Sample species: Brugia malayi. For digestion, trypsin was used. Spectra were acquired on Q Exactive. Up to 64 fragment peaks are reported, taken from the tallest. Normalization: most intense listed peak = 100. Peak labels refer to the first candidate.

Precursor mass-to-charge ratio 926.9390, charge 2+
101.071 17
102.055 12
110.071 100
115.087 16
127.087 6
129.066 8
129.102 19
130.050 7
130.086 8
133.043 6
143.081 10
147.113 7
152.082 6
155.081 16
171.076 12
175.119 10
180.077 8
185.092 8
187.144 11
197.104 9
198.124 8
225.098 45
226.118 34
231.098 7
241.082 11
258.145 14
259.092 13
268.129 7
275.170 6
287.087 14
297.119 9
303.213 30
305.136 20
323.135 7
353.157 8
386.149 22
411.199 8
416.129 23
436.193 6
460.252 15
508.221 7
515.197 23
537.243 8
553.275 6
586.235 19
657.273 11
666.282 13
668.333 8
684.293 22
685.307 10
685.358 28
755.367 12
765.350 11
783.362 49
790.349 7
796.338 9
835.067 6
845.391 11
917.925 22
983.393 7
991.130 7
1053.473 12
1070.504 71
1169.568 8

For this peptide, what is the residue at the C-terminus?
Lysine, symbol K.

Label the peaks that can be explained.
147.11 → y1 +K
275.17 → y2 +Q
460.25 → y4 +GQ
685.36 → y6 +PQ
845.39 → y7 +C(cam)
1070.50 → y9 +PQ
1169.57 → y10 +V
225.10 → b2 +HS
353.16 → b3 +Q
684.29 → b6 +TTE
783.36 → b7 +V
129.10 → y1-H2O
130.09 → y1-NH3
258.15 → y2-NH3
668.33 → y6-NH3
1053.47 → y9-NH3
436.19 → b4-H2O
537.24 → b5-H2O
666.28 → b6-H2O
765.35 → b7-H2O
197.10 → a2
755.37 → a7
917.93 → p-H2O++
198.12 → internal PQ-CO
226.12 → internal PQ
231.10 → internal TE
386.15 → internal PQC(cam)
411.20 → internal PQGQ
101.07 → imm Q
102.06 → imm E
110.07 → imm H
133.04 → imm C(cam)

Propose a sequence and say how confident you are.
HSQTTEVPQC(cam)PQGQQK
How sure: 90%
Also possible: -

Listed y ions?
y1, y2, y4, y6, y7, y9 and y10.

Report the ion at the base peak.
The identity of the m/z 110.071 peak is imm H: the immonium ion of histidine.